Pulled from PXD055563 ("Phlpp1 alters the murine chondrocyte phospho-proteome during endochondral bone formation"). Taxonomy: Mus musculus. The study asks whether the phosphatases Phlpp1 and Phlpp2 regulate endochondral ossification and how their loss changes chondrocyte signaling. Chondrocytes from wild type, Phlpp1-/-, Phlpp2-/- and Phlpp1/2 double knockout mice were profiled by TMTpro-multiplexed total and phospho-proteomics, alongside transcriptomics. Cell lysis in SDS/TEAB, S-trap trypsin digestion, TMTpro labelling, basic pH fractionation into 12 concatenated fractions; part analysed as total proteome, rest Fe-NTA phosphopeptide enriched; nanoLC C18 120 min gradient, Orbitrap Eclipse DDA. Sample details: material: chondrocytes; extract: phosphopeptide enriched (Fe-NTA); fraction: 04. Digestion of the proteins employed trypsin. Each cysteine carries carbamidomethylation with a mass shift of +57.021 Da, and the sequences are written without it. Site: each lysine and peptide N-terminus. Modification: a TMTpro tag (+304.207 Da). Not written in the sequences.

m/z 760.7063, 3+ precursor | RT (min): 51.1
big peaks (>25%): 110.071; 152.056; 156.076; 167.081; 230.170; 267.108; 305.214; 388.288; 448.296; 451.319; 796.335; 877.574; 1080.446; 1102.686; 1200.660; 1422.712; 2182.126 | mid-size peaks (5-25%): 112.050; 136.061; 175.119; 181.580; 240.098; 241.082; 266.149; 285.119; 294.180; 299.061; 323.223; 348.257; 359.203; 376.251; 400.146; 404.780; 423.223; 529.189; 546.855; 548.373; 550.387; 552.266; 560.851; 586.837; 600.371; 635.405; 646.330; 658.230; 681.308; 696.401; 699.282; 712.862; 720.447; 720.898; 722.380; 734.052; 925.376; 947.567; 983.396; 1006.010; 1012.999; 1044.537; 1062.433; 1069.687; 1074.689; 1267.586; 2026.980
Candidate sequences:
  AKS(+79.97)PQPPVEEEDEH, 0.99
Mods: phosphorylation on S3 | Elemental formula: C83[13C]14H153N20[15N]4O36P | Calculated mass: 2279.0968 Da | Share of listed intensity explained: 48% | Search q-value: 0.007 | Source protein: Heterogeneous nuclear ribonucleoprotein U (Hnrnpu, Q8VEK3) | Location: 245-258 | Protein's organism: Mus musculus | Measured neutral mass: 2279.097 Da | Peptide ends: one end was not made by the enzyme | Residues whose order the peaks leave open: S3-Q5, P7-E9
Labelled peaks: 156.076 -> y1 | 285.119 -> y2 | 400.146 -> y3 | 529.189 -> y4 | 658.230 -> y5 | 983.396 -> y8 | 1080.446 -> y9 | 376.251 -> b1 | 404.780 -> b2^2 | 1200.660 -> b5 | 267.108 -> y2-18 | 1062.433 -> y9-18 | 877.574 -> b3-98 | 1102.686 -> b5-98 | 600.371 -> b6-98^2 | 348.257 -> a1 | 294.180 -> internal PPV | 423.223 -> internal PPVE | 552.266 -> internal PPVEE | 681.308 -> internal PPVEEE | 699.282 -> internal PVEEED | 110.071 -> Imm-H | 305.214 -> cleaved tag